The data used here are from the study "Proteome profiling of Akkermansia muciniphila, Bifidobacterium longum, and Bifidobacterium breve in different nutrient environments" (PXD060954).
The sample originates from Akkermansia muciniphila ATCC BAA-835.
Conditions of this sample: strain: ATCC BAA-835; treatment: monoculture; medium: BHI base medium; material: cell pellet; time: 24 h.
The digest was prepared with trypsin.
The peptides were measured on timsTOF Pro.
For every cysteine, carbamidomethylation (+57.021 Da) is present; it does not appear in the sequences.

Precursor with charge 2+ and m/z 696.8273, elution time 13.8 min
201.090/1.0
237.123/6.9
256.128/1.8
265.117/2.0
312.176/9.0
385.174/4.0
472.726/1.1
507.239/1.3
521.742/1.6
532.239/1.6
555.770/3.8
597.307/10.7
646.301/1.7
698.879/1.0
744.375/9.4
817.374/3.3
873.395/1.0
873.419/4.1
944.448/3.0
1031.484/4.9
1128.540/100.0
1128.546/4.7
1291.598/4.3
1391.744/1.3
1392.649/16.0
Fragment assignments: 312.18 = y2 +HR | 597.31 = y5 +GLN[+0.9840] | 744.38 = y6 +F | 873.42 = y7 +E | 944.45 = y8 +A | 472.73 = y8++ | 1031.48 = y9 +S | 1128.54 = y10 +P | 1291.60 = y11 +Y | 646.30 = y11++ | 265.12 = b2 +TY | 507.24 = y9-H2O++ | 555.77 = y10-H2O++ | 237.12 = a2 | 1392.65 = p | 256.13 = internal PSA | 532.24 = internal PSAEF
Match: TYPSAEFGLN[+0.9840]HR
Est. probability: 0.95
PTMs: deamidation on N10 | Precursor error: -5.0 ppm | Bonds covered: 8 of 11 | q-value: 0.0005 | From protein: Uncharacterized protein (Amuc_1412, B2UKW2) | Organism: Akkermansia muciniphila